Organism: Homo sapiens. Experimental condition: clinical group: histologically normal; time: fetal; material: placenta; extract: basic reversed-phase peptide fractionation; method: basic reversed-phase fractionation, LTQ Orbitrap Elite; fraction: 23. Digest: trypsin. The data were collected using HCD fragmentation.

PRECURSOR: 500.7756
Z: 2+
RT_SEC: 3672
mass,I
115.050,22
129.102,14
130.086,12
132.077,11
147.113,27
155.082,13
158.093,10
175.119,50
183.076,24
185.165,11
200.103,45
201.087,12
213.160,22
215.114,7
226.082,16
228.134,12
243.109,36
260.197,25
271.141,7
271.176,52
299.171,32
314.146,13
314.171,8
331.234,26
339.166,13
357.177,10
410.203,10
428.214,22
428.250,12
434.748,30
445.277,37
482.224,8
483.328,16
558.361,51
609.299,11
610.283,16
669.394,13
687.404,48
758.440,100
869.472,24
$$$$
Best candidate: [Carbamyl]-AQAELNALK
Assignment confidence: high
Chemical formula: C42H73N13O15
Calculated monoisotopic mass: 999.5349 Da
Mass error: +1.7 ppm
Bonds covered: 8 of 8
Protein's organism: Homo sapiens
Order not fixed by the main ion series: none
Peaks accounted for:
y1	147.11
y2	260.20
y3	331.23
y4	445.28
y5	558.36
y6	687.40
y7	758.44
b1	115.05
b2	243.11
b3	314.15
y1-H2O	129.10
y1-NH3	130.09
y4-NH3	428.25
y6-H2O	669.39
y8-NH3	869.47
y8-H2O++	434.75
b2-NH3	226.08
a2	215.11
internal-AE-H2O	183.08
internal-QA	200.10
internal-AE	201.09
internal-LN	228.13
internal-LNA	299.17
internal-AEL	314.17
internal-ELN-H2O	339.17
internal-ELN	357.18
internal-AELN	428.21